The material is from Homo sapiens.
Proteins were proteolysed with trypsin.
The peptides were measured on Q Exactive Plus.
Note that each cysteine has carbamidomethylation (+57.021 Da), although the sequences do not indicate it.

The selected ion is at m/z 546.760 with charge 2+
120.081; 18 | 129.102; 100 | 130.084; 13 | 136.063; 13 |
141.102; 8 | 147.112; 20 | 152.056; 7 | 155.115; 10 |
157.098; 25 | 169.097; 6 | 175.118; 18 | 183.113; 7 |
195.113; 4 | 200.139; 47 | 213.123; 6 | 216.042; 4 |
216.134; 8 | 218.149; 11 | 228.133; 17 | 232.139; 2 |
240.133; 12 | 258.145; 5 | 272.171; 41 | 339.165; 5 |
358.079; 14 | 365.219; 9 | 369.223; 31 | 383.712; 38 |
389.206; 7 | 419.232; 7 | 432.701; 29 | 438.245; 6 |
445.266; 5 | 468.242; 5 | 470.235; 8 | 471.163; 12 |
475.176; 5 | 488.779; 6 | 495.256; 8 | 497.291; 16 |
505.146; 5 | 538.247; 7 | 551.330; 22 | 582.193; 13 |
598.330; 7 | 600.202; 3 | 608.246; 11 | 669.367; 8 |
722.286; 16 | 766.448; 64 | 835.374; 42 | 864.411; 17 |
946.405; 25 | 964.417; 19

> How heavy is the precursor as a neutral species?
1091.505 Da = 2 × (m/z − 1.00728).

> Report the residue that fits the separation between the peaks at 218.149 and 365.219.
With a residue mass of 147.068, phenylalanine (F) matches the gap of 147.070.

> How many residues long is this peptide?
The peptide has 8 residues.

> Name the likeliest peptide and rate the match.
KELNY(ph)FAK
Match confidence: 99%

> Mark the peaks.
129.102: y1-18, 200.139: y2-18, 835.374: y6, 946.405: b7, 147.112: y1, 964.417: y7, 120.081: imm. F, 722.286: y5, 130.084: y1-17, 240.133: b2-18, 471.163: internal LNY(ph), 218.149: y2, 608.246: y4, 365.219: y3, 538.247: precursor-17^2+, 258.145: b2, 505.146: internal NY(ph)F, 468.242: b4-17, 216.042: imm. Y(ph), 600.202: internal ELNY(ph)

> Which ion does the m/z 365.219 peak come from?
At m/z 365.219 the ion is y3, which denotes the last 3 residues (FAK), charge 1+.

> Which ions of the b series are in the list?
b2 and b7.

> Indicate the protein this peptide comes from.
Phosphoglycerate kinase 1 (PGK1, P00558), residues 192 to 199.

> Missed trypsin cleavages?
Number missed: 1, directly after K1.